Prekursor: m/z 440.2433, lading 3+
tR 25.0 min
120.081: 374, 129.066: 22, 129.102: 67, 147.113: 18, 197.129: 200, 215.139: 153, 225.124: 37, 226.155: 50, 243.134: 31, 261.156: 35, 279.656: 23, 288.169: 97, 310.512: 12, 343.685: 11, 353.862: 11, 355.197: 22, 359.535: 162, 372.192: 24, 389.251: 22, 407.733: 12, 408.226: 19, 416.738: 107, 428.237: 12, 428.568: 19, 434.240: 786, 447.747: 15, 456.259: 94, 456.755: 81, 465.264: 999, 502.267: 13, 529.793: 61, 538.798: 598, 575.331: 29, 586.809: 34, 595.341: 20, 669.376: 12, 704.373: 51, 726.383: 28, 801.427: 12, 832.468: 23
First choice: EIFPKEWKNK
Estimated confidence: 0.99
Modifications: none
Calculated mass: 1317.7081 Da
Precursor mass error: -0.0 ppm
Intensity explained: 92%
Cleavages seen: 9 of 9
Annotated peaks:
- 465.264: y7²⁺
- 434.240: precursor-H2O³⁺
- 538.798: y8²⁺
- 120.081: imm F
- 359.535: y8³⁺
- 215.139: a2
- 416.738: y6²⁺
- 288.169: y4²⁺
- 456.259: y7-H2O²⁺
- 456.755: y7-NH3²⁺
- 129.102: y1-H2O
- 704.373: y5
- 226.155: int. PK
- 225.124: b2-H2O
- 261.156: y2
- 586.809: b9²⁺
- 243.134: b2
- 575.331: y4
- 726.383: b6-H2O
- 372.192: b3-H2O
- 279.656: y4-NH3²⁺
- 832.468: y6
- 355.197: int. PKE
- 389.251: y3
- 595.341: y9²⁺
- 408.226: y6-NH3²⁺
- 147.113: y1
- 502.267: int. FPKE
- 407.733: y6-H2O²⁺
- 310.512: y7³⁺
- 669.376: int. PKEWK
- 343.685: y5-H2O²⁺

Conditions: Experimental condition: run type: standard. Fragmentation = HCD. No biological sample was used; the peptides were synthesised.